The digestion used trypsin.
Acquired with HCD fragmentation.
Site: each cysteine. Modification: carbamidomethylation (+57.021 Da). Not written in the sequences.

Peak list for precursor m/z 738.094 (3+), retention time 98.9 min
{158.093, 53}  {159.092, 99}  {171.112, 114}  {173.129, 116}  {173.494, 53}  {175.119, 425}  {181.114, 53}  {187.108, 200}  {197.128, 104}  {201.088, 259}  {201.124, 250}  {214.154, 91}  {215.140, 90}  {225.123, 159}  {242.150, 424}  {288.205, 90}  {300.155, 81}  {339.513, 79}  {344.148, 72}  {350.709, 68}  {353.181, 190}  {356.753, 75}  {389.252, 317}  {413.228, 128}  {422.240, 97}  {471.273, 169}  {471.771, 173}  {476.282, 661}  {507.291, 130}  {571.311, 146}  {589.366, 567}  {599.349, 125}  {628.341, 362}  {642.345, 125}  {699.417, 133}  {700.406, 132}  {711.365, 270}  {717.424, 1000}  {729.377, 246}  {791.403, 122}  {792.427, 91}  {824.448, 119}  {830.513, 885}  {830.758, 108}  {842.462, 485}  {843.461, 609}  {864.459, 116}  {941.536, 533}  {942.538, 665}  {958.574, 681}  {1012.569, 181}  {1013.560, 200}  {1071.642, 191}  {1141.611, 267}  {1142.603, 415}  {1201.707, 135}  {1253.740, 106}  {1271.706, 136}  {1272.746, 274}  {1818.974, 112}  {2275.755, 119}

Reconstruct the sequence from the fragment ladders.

The precursor appears at m/z 738.094 with charge 3+; its neutral mass is 2211.260 Da.

Beginning at water plus a proton (19.018), read the y ions from the C-terminus:
y1 175.119: +156.101 = R
y2 288.205: +113.086 = L/I
y3 389.252: +101.047 = T
y4 476.282: +87.030 = S
y5 589.366: +113.084 = L/I
y6 717.424: +128.058 = Q
y7 830.513: +113.089 = L/I
y8 958.574: +128.061 = Q
y9 1071.642: +113.068 = L/I
Difference between MH+ and the last y ion: 1140.63 = an unread stretch

The b series is read from the N-terminus and starts from a proton (1.007):
b 571.311: +570.304 = an unread stretch
b 642.345: +71.034 = A
b 729.377: +87.032 = S
b 842.462: +113.085 = L/I
b 941.536: +99.074 = V
b 1012.569: +71.033 = A
b 1141.611: +129.042 = E

Reading, N- to C-terminus: [570.304]ASLVAELQLQLSTLR (unresolved stretches are given as masses). L stands for leucine or isoleucine, which have the same mass.

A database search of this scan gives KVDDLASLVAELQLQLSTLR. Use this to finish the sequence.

KVDDL accounts for the 570.304 gap (calc. 570.301).
Peptide mass: 2211.247 Da (calculated).

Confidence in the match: 99%
Peak labels:
mz,ion
158.09,y1-NH3+
171.11,internal VA
173.13,internal SL-CO
175.12,y1+
197.13,internal TL-H2O
201.09,internal AE
201.12,internal SL
214.15,internal LQ-CO
215.14,internal TL
242.15,internal LQ
288.21,y2+
300.16,internal DLA
344.15,internal DDL
350.71,y6-NH3++
389.25,y3+
413.23,b8-NH3++
471.27,b9++
471.77,b9++ M+1
476.28,y4+
571.31,b5+
589.37,y5+
642.35,b6+
699.42,y6-H2O+
700.41,y6-NH3+
711.37,b7-H2O+
717.42,y6+
729.38,b7+
824.45,b8-H2O+
830.51,y7+
842.46,b8+
941.54,b9+
958.57,y8+
1012.57,b10+
1071.64,y9+
1141.61,b11+
1253.74,y11-H2O+